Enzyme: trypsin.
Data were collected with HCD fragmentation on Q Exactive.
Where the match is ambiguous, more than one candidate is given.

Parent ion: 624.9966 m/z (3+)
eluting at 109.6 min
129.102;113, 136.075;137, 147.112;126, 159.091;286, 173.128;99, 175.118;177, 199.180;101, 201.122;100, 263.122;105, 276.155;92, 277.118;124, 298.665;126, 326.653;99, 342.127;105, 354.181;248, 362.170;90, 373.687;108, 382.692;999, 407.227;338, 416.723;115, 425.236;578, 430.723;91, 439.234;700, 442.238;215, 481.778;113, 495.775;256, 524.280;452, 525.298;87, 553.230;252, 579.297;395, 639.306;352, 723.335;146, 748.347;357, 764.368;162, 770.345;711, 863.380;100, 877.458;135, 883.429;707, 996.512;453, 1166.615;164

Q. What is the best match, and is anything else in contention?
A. AVRN(deam)HQGLLLMDTTFR (prob. 95%)

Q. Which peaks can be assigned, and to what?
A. 175.118 = y1; 524.280 = y4; 639.306 = y5; 770.345 = y6; 883.429 = y7; 996.512 = y8; 1166.615 = y10; 442.238 = b4; 579.297 = b5; 354.181 = b6 2+; 382.692 = b7 2+; 877.458 = b8; 439.234 = b8 2+; 495.775 = b9 2+; 373.687 = b7-H2O 2+; 430.723 = b8-NH3 2+

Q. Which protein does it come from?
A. Pyruvate carboxylase, mitochondrial (Pc, Q05920), residues 556 to 571 (not unique: other genes encoding it, 1).

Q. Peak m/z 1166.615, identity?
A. Ion: y10. m/z: 1166.615. Corresponds to the last 10 residues (GLLLMDTTFR), charge 1+.

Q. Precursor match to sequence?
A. +0.2 ppm, based on a calculated m/z of 624.9965.

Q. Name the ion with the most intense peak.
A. m/z: 382.692 | Ion: b7 2+ | Description: the first 7 residues (AVRNHQG), charge 2+